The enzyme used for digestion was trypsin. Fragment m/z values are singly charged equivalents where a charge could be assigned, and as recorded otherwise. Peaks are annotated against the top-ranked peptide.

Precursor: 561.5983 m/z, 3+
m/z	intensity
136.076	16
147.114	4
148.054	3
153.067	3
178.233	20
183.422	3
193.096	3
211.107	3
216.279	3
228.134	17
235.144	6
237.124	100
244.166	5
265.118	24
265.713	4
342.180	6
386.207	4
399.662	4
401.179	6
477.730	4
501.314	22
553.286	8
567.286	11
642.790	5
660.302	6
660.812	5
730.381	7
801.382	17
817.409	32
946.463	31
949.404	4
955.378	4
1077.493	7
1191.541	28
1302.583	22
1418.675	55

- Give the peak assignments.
  immonium Y 136.076 | y1 147.114 | internal VQ 228.134 | a2 237.124 | y2 244.166 | b2 265.118 | internal VQN 342.180 | y4 501.314 | y11 2+ 660.302 | y6 730.381 | y7 817.409 | y8 946.463 | y9 1077.493 | y10 1191.541 | y11-NH3 1302.583 | y12 1418.675

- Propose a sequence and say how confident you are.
  TYVQNMESNDTRPK [99%]

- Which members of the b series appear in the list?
  b2.

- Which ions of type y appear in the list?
  y1, y2, y4, y6, y7, y8, y9, y10, y11 and y12.

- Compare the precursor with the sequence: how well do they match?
  The theoretical m/z is 561.5983, which gives an error of +0.1 ppm.

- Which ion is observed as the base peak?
  m/z 237.124 is labelled a2, which refers to the first 2 residues (TY), charge 1+, minus CO.